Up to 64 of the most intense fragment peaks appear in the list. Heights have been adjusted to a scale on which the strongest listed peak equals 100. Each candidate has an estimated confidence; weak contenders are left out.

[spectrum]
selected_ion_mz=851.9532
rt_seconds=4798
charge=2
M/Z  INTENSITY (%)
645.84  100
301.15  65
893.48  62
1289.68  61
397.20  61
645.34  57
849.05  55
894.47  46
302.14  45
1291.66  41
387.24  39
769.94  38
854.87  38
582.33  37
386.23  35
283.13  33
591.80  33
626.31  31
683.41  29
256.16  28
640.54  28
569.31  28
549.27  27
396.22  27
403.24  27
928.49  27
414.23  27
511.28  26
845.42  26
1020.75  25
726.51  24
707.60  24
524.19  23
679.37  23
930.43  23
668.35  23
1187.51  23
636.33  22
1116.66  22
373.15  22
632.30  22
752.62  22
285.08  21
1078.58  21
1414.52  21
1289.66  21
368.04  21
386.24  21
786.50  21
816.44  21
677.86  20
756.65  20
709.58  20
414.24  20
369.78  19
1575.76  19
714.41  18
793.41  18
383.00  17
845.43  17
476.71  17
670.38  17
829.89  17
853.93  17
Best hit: AASALPDLAPDVFFLR
Confidence: very likely
Elemental formula: C80H123N19O22
Precursor mass error: -10.1 ppm
Share of listed intensity explained: 23%
Cleavages seen: 7 of 15
Observed mass: 1701.892 Da
Explained peaks: {"b(4)": 301.15, "b(5)-H2O": 396.22, "b(5)": 414.24, "b(6)": 511.28, "y(4)": 582.33, "b(7)": 626.31, "y(11)-H2O++": 636.33, "y(11)++": 645.34, "y(15)++": 816.44, "y(7)": 893.48, "y(11)": 1289.68}

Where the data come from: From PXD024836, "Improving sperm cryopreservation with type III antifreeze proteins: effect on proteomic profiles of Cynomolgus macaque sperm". Recorded for this sample: organism: Macaca fascicularis; material: sperm. Proteins were proteolysed with trypsin. Instrument used: timsTOF Pro.